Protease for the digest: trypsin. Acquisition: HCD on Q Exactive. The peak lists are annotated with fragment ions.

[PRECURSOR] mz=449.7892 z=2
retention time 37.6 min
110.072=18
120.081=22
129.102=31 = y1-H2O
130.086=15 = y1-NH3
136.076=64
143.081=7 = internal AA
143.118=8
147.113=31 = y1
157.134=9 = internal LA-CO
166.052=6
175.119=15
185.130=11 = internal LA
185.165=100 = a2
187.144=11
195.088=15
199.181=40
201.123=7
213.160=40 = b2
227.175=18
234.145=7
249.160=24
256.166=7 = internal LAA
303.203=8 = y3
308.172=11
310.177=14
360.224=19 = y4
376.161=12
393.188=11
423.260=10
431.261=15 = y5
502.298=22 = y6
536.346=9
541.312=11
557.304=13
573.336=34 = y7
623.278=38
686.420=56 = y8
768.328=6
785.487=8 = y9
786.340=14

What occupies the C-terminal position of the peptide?
The residue is lysine (K).

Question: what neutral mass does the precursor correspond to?
897.564 Da = 2 × (m/z − 1.00728).

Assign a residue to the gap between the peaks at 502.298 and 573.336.
Taking the difference yields 71.038, in agreement with alanine (A), residue mass 71.037.

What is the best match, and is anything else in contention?
IVLAAAGGVK [confident, 99%]

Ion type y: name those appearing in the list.
y1, y3, y4, y5, y6, y7, y8 and y9.

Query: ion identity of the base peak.
What appears at m/z 185.165 is a2, namely the first 2 residues (IV), charge 1+, minus CO.

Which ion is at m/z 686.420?
At m/z 686.420 the ion is y8, which denotes the last 8 residues (LAAAGGVK), charge 1+.

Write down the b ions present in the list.
b2.